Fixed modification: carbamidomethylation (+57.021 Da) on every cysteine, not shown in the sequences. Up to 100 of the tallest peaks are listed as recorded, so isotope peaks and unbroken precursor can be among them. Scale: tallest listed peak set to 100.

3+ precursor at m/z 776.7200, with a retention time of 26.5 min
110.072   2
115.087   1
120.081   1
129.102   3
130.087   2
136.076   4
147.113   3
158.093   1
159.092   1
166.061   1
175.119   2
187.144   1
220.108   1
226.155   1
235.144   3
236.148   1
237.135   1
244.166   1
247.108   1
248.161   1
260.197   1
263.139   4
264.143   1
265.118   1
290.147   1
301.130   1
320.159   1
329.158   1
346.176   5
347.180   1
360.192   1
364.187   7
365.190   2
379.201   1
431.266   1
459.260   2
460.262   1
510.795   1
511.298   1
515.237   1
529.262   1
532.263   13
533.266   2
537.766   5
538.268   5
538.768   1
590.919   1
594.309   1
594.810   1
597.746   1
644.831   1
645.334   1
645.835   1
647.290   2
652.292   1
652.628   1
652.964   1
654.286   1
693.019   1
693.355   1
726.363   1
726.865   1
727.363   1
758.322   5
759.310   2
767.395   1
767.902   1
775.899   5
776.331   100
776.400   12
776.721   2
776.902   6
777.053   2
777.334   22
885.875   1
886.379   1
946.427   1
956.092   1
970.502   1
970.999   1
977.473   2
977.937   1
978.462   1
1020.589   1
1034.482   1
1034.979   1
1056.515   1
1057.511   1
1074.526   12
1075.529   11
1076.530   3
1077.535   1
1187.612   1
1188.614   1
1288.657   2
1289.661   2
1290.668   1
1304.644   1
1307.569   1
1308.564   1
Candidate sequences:
* (ac)-QPREPQVYTLPPSREEMTK [highly likely]
* YSHYNERDEIPHNDIALLK at M+1 [less likely]
Mods: acetylation on the N-terminus | Molecular formula: C101H162N28O33S | Matched intensity: 26% | Bonds covered: 8 of 18 | Measured neutral mass: 2327.138 Da | Stretches of unproven order: Q1-V7, P12-E16
Interpreted peaks, assuming the first: {"1074.53": "y9", "1075.53": "y9 13C", "364.19": "int. VYT", "538.27": "y9^2+ 13C", "346.18": "int. VYT-18", "537.77": "y9^2+", "136.08": "immonium Y", "1076.53": "y9 13C2", "147.11": "y1", "129.10": "y1-18", "130.09": "y1-17", "365.19": "int. VYT 13C", "977.47": "y8", "1289.66": "y11 13C", "1288.66": "y11", "347.18": "int. VYT-18 13C", "538.77": "y9^2+ 13C2", "248.16": "y2", "726.87": "y12^2+ 13C", "594.81": "y10^2+ 13C", "1057.51": "y9-18 13C", "1188.61": "y10 13C", "1290.67": "y11 13C2", "1056.52": "y9-18", "644.83": "y11^2+", "1187.61": "y10", "594.31": "y10^2+", "726.36": "y12^2+", "379.20": "y3", "727.36": "y12^2+ 13C2", "1077.54": "y9 13C3"}

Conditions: The sample derives from Homo sapiens. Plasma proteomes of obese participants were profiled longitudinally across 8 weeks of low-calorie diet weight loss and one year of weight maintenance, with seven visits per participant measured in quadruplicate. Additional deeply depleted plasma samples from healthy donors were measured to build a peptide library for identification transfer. Recorded for this sample: material: blood plasma; clinical group: obesity; extract: undepleted plasma digest. MS2 fragmentation method: HCD.